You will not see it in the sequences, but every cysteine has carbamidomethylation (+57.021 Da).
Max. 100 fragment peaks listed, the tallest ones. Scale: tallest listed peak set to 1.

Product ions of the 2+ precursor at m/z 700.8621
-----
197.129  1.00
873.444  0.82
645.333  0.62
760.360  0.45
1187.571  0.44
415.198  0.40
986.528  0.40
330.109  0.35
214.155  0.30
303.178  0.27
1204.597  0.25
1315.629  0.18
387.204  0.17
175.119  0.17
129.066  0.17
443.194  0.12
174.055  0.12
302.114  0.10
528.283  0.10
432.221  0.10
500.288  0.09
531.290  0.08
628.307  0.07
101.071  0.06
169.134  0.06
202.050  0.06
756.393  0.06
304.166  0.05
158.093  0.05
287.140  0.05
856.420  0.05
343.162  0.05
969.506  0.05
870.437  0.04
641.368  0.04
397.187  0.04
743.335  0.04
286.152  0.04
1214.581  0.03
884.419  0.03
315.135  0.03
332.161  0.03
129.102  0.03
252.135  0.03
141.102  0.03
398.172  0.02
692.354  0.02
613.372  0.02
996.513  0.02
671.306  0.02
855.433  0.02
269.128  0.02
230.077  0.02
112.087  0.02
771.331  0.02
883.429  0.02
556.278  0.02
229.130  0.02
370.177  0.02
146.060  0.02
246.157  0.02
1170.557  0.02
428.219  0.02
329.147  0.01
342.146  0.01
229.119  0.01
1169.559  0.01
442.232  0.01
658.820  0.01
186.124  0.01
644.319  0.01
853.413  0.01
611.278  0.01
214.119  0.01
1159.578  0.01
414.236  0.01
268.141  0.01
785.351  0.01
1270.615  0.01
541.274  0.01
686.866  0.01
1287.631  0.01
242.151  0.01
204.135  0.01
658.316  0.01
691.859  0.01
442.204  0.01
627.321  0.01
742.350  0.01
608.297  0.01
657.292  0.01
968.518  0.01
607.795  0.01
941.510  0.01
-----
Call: LEGN[+0.9840]LLN[+0.9840]NEINR
Match confidence: likely, 75%
Competing matches: something unlisted - long shot, 25%
Fragment matches: 112.087 immonium R-NH3; 158.093 y1-NH3; 175.119 y1; 229.119 int. N[+0.9840]L; 230.077 int. N[+0.9840]N; 343.162 int. LN[+0.9840]N; 397.187 b4-H2O; 398.172 b4-NH3; 415.198 b4; 428.219 y7-H2O 2+; 528.283 b5; 531.290 y4; 627.321 y5-H2O; 628.307 y5-NH3; 641.368 b6; 644.319 y11 2+; 645.333 y5; 691.859 precursor-H2O 2+; 692.354 precursor-NH3 2+; 742.350 y6-H2O; 743.335 y6-NH3; 756.393 b7; 760.360 y6; 853.413 b8-NH3; 855.433 y7-H2O; 856.420 y7-NH3; 870.437 b8; 873.444 y7; 968.518 y8-H2O; 969.506 y8-NH3; 986.528 y8; 1270.615 y11-NH3; 1287.631 y11

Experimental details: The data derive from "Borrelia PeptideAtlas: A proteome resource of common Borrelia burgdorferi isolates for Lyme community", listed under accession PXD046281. Species sampled: Borreliella burgdorferi. Recorded for this sample: run type: fraction series; strain: B31-5A4; extract: total proteome, high pH reversed-phase fractionation; fraction: fraction 8.